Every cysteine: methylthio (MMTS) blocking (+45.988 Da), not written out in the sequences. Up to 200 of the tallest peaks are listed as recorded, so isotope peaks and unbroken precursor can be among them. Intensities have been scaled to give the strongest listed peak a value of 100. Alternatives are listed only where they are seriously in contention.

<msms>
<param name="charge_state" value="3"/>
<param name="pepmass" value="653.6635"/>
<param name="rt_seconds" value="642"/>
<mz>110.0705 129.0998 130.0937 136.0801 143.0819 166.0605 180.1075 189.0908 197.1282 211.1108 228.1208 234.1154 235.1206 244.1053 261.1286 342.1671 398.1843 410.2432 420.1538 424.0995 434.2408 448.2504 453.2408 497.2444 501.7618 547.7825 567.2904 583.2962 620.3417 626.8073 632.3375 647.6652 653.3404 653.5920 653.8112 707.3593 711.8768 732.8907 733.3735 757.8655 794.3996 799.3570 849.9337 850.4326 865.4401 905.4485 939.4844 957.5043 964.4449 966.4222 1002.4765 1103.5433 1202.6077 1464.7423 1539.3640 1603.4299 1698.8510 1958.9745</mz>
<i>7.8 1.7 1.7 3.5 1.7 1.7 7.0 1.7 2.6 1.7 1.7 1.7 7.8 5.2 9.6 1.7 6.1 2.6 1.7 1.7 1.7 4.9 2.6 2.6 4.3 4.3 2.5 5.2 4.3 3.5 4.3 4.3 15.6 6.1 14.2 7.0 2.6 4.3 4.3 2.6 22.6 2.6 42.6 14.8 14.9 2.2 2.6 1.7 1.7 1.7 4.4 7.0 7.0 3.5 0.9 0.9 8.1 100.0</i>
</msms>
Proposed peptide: LM(ox)PHYVVTHASSTATATR - 0.99
Modifications: oxidation on M2; Theoretical neutral mass: 1957.9680 Da; Mass error: +0.3 ppm; Matched intensity: 73%; Cleavages seen: 10 of 17; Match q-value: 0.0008; Species: Trypanosoma brucei; Precursor neutral mass: 1957.969 Da; Order not shown by the fragments: L1-M2, P3-H4, Y5-V6, T13-A14, T15-R18
Interpreted peaks: 448.2504: y4; 620.3417: y6; 707.3593: y7; 794.3996: y8; 865.4401: y9; 1002.4765: y10; 501.7618: y10++; 1103.5433: y11; 1202.6077: y12; 1464.7423: y14; 1698.8510: y16; 849.9337: y16++; 261.1286: b2; 957.5043: b8; 547.7825: b9++; 583.2962: b10++; 626.8073: b11++; 197.1282: b2-CH4SO; 939.4844: b8-H2O; 647.6652: p-H2O+++; 1958.9745: p; 235.1206: internal-PH; 398.1843: internal-PHY; 110.0705: imm(H); 850.4326: y16++ isotope

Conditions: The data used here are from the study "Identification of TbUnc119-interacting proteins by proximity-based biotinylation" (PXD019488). In terms of species, the sample is from Trypanosoma brucei. Recorded for this sample: strain: procyclic form; material: cells; genotype: N-terminal BioID2 fusion of TbUnc119 (3HA-BioID2-TbUnc119), cumate-inducible; treatment: proximity biotinylation bait: TbUnc119; extract: streptavidin affinity-purified biotinylated proteins, on-bead trypsin digest. Proteins were digested with trypsin. Note that the instrument was TripleTOF 5600.